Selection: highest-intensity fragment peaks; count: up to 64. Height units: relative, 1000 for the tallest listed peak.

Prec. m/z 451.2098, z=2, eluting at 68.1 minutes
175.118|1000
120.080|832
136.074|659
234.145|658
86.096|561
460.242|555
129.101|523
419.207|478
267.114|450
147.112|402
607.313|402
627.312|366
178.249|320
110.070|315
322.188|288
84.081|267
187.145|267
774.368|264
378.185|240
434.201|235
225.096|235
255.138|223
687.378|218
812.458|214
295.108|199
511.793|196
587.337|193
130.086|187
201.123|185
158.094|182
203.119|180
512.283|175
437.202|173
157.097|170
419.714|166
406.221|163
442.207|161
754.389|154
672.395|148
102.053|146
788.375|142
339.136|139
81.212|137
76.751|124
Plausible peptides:
- M[+15.9949]FFPESK 99%
PTMs: oxidation on M1
Molecular formula: C42H60N8O12S
Calculated mass: 900.4051 Da
Mass error: -0.1 ppm
Bonds covered: 5 of 6
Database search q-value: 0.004
Observed mass: 900.405 Da
Annotated peaks: immonium K-NH3 = 84.08, immonium F = 120.08, y1-NH3 = 130.09, y1 = 147.11, y2 = 234.15, a2 = 267.11, b2 = 295.11, b3-CH4SO = 378.19, parent-H2O 2+ = 442.21, y4 = 460.24, y5 = 607.31, y6 = 754.39

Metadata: Sample conditions: organism: Saccharomyces cerevisiae. For digestion, trypsin was used. The data were collected using HCD fragmentation.